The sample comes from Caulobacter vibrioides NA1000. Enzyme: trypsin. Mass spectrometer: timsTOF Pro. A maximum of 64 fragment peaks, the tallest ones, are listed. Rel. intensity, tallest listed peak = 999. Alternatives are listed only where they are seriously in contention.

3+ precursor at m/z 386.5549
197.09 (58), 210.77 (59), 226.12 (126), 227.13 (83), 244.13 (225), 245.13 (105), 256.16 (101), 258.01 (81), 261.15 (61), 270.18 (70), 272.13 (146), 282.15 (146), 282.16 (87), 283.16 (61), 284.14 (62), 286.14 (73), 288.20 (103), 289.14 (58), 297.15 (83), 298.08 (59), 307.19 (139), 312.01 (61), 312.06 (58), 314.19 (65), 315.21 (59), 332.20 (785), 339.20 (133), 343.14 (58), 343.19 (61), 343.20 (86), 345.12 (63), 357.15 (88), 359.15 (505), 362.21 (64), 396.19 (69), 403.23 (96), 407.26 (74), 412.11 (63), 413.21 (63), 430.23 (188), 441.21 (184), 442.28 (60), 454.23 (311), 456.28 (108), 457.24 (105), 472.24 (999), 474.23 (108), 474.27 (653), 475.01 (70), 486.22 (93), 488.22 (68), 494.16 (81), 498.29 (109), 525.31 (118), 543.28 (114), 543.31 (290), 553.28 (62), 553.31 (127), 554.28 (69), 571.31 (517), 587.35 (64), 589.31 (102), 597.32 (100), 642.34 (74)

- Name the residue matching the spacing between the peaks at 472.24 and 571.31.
  Gap of 99.07 observed, consistent with residue mass 99.07 for valine (V).

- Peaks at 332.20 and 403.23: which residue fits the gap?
  They sit 71.03 apart, and that matches alanine (A) (residue mass 71.04).

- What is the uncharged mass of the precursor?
  The m/z less the proton mass (1.00728), all multiplied by 3, is 1156.643 Da.

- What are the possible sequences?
  LDKDVIAAANK - confident

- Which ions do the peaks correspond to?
  - 244.13: y2-NH3+
- 332.20: y3+
- 339.20: b3-H2O+
- 359.15: int. DKD
- 403.23: y4+
- 454.23: b4-H2O+
- 456.28: y9-H2O++
- 457.24: y5-NH3+
- 472.24: b4+
- 474.27: y5+
- 543.31: a5+
- 554.28: b5-NH3+
- 571.31: b5+
- 587.35: y6+

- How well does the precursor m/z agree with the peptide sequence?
  theoretical_mz=386.5557; error=-2.0 ppm.

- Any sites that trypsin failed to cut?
  1; cleavage was missed after K3.

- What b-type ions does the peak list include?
  b4 and b5.

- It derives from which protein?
  D-3-phosphoglycerate dehydrogenase (CCNA_03322, A0A0H3CCT7), residues 56 to 66.